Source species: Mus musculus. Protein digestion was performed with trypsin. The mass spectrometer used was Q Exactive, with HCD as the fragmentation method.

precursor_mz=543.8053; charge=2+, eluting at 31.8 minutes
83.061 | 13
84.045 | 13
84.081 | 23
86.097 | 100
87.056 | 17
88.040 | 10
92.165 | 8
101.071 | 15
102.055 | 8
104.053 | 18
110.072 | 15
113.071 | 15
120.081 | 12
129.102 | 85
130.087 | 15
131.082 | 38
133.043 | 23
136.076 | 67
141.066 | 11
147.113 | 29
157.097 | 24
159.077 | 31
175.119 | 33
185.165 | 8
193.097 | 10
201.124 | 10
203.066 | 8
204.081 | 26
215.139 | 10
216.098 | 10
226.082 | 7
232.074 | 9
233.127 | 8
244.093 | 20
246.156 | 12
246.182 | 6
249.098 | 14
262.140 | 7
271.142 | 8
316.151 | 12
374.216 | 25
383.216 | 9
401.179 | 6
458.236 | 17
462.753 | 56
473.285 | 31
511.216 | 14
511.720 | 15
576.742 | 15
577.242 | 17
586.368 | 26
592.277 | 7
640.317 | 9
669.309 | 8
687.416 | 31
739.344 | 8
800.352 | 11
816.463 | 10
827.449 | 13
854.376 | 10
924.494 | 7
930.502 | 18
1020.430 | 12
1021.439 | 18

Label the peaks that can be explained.
y1 at 175.12, y3 at 374.22, y4 at 473.29, y5 at 586.37, y6 at 687.42, y7 at 816.46, y8 at 930.50, b2 at 157.10, b3 at 271.14, a2 at 129.10, imm. E-H2O at 84.05, imm. L/I at 86.10, imm. N at 87.06, imm. Q at 101.07, imm. E at 102.06

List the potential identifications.
GVNETLVAQR
Certainty: 99%
Alternative assignments: none

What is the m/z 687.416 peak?
That's y6 at m/z 687.416, in other words the last 6 residues (TLVAQR), charge 1+.

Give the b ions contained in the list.
b2 and b3.